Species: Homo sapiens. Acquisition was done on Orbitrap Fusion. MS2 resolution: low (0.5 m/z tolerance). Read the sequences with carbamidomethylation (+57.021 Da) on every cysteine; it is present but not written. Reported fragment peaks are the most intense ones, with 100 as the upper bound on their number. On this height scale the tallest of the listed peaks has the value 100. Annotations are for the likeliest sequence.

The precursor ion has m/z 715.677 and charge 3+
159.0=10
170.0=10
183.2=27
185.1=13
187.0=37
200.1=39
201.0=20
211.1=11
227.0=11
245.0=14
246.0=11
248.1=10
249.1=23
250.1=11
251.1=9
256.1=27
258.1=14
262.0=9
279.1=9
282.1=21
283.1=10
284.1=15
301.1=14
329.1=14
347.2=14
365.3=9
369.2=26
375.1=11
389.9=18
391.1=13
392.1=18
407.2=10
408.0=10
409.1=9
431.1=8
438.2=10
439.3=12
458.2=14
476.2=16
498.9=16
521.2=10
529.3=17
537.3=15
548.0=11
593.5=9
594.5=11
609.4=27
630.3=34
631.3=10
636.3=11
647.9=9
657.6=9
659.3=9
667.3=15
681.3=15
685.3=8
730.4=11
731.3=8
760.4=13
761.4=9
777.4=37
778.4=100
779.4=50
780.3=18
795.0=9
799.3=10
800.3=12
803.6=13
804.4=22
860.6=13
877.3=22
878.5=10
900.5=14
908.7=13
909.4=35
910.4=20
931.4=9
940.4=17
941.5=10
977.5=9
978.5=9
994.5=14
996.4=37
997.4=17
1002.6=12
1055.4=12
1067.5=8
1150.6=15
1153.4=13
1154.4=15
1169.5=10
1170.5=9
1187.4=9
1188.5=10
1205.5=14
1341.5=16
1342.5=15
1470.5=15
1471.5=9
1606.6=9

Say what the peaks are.
200.1: b3, 996.4: b18 2+, 777.4: y6, 909.4: y15 2+, 630.3: y5, 256.1: y2, 369.2: y3, 804.4: b8, 529.3: y4, 940.4: y7, 1341.5: y11, 1342.5: y11 M+1, 1470.5: y12, 301.1: a4, 1205.5: b12, 329.1: b4, 185.1: y3 2+, 860.6: y14 2+, 1055.4: y8, 631.3: y5 M+1, 941.5: y7 M+1, 1169.5: y9, 1471.5: y12 M+1, 1170.5: y9 M+1, 685.3: b13 2+, 431.1: b9 2+

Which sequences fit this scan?
* AAGEPIK[Label:13C(6)15N(2)]EGDNDYFTCITK[Label:13C(6)15N(2)], 99%

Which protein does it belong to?
DnaJ homolog subfamily C member 2 (DNAJC2, Q99543), residues 125 to 143.

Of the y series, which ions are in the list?
y2, y3, y4, y5, y6, y7, y8, y9, y11, y12, y14 and y15.